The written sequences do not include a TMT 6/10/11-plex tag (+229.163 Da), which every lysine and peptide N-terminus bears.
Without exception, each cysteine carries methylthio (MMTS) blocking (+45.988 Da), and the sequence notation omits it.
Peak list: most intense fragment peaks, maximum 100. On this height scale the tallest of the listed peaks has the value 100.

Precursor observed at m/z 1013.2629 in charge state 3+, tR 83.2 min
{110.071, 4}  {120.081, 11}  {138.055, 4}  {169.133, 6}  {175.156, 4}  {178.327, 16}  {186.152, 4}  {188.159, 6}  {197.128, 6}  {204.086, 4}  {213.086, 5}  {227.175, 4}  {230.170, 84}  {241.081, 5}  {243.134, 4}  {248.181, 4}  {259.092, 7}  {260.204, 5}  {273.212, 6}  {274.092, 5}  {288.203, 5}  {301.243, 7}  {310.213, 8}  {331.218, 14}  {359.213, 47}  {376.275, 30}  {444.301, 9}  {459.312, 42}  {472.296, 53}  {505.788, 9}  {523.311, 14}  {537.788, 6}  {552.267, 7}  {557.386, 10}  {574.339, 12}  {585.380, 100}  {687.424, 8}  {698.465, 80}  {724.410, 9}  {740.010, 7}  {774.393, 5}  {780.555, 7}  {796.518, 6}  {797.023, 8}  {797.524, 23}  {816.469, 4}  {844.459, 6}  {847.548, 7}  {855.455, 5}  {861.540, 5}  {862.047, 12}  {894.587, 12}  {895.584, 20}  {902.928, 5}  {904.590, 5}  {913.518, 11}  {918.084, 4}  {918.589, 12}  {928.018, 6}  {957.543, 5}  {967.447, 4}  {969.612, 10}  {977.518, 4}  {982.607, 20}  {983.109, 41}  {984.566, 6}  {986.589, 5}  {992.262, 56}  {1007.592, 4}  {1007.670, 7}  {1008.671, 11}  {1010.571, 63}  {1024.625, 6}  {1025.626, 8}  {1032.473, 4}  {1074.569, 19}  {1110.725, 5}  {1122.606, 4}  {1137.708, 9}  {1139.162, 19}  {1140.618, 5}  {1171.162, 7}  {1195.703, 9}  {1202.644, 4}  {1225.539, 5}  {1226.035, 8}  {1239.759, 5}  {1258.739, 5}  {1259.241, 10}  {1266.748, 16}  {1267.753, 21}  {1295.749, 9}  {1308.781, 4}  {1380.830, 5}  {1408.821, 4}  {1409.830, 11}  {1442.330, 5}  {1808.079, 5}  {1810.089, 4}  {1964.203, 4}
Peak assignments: 376.275 is y1, 523.311 is y2, 977.518 is y6, 1074.569 is y7, 537.788 is y7++, 359.213 is b1, 472.296 is b2, 585.380 is b3, 698.465 is b4, 894.587 is b6, 1007.670 is b7, 797.023 is b10++, 861.540 is b11++, 918.084 is b12++, 1964.203 is b13, 982.607 is b13++, 459.312 is y2-CH4SO, 574.339 is y3-CH4SO, 687.424 is y4-CH4SO, 816.469 is y5-CH4SO, 913.518 is y6-CH4SO, 1010.571 is y7-CH4SO, 505.788 is y7-CH4SO++, 331.218 is a1, 444.301 is a2, 557.386 is a3, 1007.592 is precursor-NH3+++, 310.213 is int(LPV), 552.267 is int(PPEID), 780.555 is int(PVLIK), 895.584 is int(PVLIKD), 230.170 is whole tag, 983.109 is b13++ M+1
Sequence: ELLLPVLIKDQ(deam)LEPPEIDM(ox)K (confidence 90%)
Formula: C131[13C]12H240N25[15N]3O40S
Theoretical neutral mass: 3036.7641 Da
Precursor error: +0.9 ppm
Observed mass: 3036.767 Da
Stretches of unproven order: P5-V6, I8-D10, P15-D18

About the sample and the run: Species sampled: Mus musculus. Conditions of this sample: strain: C57BL/6J; material: quadriceps muscle; extract: TiO2 phosphopeptide enrichment (acetyl-lysine flow-through); sex: female; mixed groups: young, aged, aged + Corylin, pooled reference. enzyme=trypsin. Data acquired on Orbitrap Fusion Lumos.